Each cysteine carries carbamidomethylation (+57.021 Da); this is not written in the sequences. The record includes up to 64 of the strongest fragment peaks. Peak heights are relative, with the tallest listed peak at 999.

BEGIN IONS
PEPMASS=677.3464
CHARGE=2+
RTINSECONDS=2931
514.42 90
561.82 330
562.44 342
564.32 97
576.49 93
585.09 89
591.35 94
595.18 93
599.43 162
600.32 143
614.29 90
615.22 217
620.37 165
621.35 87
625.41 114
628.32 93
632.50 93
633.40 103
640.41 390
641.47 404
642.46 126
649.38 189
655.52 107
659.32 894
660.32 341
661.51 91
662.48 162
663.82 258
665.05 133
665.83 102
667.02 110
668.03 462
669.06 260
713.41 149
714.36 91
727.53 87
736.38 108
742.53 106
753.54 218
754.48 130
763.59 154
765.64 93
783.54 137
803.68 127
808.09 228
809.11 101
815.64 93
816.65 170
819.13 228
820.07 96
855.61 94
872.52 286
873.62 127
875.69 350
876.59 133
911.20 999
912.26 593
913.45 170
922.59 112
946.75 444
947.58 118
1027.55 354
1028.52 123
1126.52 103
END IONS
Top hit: GVAVDPQVFYMK, 0.99
Modifications: none; Molecular formula: C63H96N14O17S; Error: -1.2 ppm; Matched intensity: 10%; Backbone bonds with an ion: 3 of 11; Protein match: Ubiquitin carboxyl-terminal hydrolase (CHLRE_03g194250v5, A0A2K3DYK1); Protein positions: 79-90; Measured neutral mass: 1352.678 Da
Peaks accounted for:
1027.55	y8+
514.42	y8++
1126.52	y9+
599.43	y10++
668.03	p-H2O++
1028.52	y8+ iso1

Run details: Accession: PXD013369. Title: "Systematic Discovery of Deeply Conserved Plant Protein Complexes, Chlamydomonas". The sample derives from Chlamydomonas reinhardtii. Digestion enzyme: trypsin. Fragmentation was carried out by CID. MS2 resolution: low (0.5 m/z tolerance).